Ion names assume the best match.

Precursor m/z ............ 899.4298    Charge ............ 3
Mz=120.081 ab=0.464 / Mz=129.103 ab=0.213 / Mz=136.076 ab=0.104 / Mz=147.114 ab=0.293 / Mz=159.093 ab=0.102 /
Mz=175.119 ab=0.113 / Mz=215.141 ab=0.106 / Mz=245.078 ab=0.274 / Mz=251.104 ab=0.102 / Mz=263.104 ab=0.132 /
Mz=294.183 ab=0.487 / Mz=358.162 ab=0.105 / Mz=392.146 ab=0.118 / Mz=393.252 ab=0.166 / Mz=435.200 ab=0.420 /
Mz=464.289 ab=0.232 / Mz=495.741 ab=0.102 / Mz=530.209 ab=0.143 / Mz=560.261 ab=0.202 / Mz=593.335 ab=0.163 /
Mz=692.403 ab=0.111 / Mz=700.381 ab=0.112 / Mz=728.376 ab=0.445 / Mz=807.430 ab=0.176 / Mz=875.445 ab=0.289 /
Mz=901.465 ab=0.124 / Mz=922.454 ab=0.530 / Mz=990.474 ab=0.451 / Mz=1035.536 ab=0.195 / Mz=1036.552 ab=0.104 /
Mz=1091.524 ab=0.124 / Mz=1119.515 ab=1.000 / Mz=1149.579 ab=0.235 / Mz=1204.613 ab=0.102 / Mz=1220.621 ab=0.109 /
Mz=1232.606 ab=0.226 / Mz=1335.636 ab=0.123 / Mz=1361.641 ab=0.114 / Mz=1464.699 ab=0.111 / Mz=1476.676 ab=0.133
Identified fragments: 147.11 -> y1 +K, 294.18 -> y2 +F, 393.25 -> y3 +V, 464.29 -> y4 +A, 593.34 -> y5 +E, 692.40 -> y6 +V, 807.43 -> y7 +D, 922.45 -> y8 +D, 1035.54 -> y9 +L, 1149.58 -> y10 +N, 1220.62 -> y11 +A, 1335.64 -> y12 +D, 1464.70 -> y13 +E, 435.20 -> b3 +DYR, 728.38 -> b6 +PPV, 875.45 -> b7 +F, 990.47 -> b8 +D, 495.74 -> b8++, 1119.52 -> b9 +E, 560.26 -> b9++, 1232.61 -> b10 +I, 1361.64 -> b11 +E, 1476.68 -> b12 +D, 129.10 -> y1-H2O, 251.10 -> a2, 700.38 -> a6, 1091.52 -> a9, 1204.61 -> a10, 245.08 -> internal DE, 263.10 -> internal FD, 358.16 -> internal DEI, 392.15 -> internal FDE, 120.08 -> immonium F, 136.08 -> immonium Y
Possible sequences:
1. DYRPPVFDEIEDANLDDVEAVFK: confident
Molecular formula: C121H178N28O42; Calculated mass: 2695.2653 Da; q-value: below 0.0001; Measured neutral mass: 2695.268 Da; Order not fixed by the main ion series: D1-R3, P4-V6

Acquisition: enzyme=trypsin. Fragmentation technique: HCD.